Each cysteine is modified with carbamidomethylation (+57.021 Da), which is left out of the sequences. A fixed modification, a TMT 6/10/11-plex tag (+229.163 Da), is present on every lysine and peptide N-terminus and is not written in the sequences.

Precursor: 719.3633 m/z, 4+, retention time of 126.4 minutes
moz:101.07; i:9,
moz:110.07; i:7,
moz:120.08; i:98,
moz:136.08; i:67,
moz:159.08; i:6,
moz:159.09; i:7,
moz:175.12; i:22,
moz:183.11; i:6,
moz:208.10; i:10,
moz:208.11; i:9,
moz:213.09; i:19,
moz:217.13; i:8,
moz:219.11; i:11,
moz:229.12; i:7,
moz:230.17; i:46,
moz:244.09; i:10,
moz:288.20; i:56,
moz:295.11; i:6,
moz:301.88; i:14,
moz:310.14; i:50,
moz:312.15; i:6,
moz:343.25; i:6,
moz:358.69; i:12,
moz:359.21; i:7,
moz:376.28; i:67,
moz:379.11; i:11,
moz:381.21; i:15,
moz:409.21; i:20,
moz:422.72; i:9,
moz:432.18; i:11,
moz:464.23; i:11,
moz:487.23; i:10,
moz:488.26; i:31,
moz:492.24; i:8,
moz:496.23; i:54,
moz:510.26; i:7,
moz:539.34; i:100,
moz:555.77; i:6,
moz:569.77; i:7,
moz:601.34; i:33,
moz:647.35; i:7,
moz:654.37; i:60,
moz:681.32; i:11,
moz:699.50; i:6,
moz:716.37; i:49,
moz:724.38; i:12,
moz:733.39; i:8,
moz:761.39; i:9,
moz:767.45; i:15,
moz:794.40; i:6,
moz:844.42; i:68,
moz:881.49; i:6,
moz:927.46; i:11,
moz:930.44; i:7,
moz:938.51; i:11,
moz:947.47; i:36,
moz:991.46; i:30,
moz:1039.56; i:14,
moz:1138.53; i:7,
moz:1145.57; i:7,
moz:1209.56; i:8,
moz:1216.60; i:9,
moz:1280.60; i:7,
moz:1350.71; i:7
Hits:
- EEIDQM[+15.9949]FAAFPPDVTGNLDYK 0.99
Chemical formula: C124[13C]8H198N26[15N]2O41S | Intensity explained: 70% | Bonds covered: 18 of 20 | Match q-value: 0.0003 | Protein match: Myosin regulatory light chain 2, ventricular/cardiac muscle isoform (Myl2, P51667) | Species: Mus musculus | Measured neutral mass: 2873.424 Da
Assignments: immonium Q at 101.07; immonium F at 120.08; immonium Y at 136.08; int(TG) at 159.08; int(PD) at 213.09; int(FA) at 219.11; int(ID) at 229.12; whole tag at 230.17; int(DQ) at 244.09; int(M[+15.9949]F) at 295.11; int(PPD) at 310.14; int(PDV) at 312.15; b1 at 359.21; y1 at 376.28; int(PPDV) at 409.21; b2 at 488.26; int(PPDVT) at 510.26; y2 at 539.34; b3 at 601.34; y3 at 654.37; b4 at 716.37; y11^2+ at 724.38; y4 at 767.45; b5 at 844.42; y5 at 881.49; b6-CH4SO at 927.46; y6 at 938.51; b6 at 991.46; y7 at 1039.56; b7 at 1138.53; b8-CH4SO at 1145.57; b8 at 1209.56; b9-CH4SO at 1216.60; b9 at 1280.60; y10 at 1350.71

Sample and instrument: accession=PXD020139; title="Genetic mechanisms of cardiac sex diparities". Organism: Mus musculus. The sample: material: heart; mixed conditions: sexes and strains or genotypes in one TMT set; fraction: 3. Digestion: trypsin. Note that the data were acquired on Q Exactive HF with HCD fragmentation.